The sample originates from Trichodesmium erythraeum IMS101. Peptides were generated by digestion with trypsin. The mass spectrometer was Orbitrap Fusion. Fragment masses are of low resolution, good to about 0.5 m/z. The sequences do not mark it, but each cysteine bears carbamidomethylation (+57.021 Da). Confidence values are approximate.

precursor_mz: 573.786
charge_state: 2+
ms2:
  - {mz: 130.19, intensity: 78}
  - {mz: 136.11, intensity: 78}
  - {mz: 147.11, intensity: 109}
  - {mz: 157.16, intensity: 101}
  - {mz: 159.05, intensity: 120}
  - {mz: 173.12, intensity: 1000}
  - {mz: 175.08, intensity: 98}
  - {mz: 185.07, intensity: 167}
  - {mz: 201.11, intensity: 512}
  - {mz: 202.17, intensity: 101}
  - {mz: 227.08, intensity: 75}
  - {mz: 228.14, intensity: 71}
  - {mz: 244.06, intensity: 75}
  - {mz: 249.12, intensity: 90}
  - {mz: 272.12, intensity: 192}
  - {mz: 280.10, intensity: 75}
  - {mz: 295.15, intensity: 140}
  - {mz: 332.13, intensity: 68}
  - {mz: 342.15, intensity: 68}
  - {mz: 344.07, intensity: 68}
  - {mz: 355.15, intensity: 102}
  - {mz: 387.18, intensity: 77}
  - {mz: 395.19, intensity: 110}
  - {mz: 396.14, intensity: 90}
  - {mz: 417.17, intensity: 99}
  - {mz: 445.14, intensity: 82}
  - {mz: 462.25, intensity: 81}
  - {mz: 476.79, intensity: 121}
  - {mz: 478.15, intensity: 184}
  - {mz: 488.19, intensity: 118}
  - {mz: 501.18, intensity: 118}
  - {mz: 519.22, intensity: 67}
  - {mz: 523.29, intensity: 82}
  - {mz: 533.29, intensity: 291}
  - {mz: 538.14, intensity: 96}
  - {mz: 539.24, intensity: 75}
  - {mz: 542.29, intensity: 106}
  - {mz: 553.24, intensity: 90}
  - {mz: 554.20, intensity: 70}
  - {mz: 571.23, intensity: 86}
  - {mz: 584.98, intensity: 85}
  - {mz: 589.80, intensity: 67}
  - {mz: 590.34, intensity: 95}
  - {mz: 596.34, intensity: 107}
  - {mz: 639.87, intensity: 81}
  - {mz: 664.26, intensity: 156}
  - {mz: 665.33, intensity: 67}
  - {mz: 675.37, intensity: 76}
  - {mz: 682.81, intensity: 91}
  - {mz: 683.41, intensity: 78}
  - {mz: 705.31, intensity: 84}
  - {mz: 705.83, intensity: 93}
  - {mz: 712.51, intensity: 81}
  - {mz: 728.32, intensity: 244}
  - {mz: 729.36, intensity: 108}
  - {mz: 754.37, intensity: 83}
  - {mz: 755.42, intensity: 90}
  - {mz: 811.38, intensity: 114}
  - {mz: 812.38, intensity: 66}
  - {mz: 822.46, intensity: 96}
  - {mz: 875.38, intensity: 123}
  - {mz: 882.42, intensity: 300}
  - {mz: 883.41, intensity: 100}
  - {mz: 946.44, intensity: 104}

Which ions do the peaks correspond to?
130.19 (y(1)-NH3), 147.11 (y(1)), 159.05 (immonium W), 173.12 (a(2)), 201.11 (b(2)), 244.06 (a(3)), 272.12 (b(3)), 395.19 (y(3)), 542.29 (y(4)), 728.32 (y(5)), 729.36 (y(5) isotope), 875.38 (y(6)), 946.44 (y(7))

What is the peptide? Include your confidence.
SLAFWM[Oxidation]TFK (very high)

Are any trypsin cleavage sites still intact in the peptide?
Missed sites: 0.

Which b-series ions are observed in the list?
b2 and b3.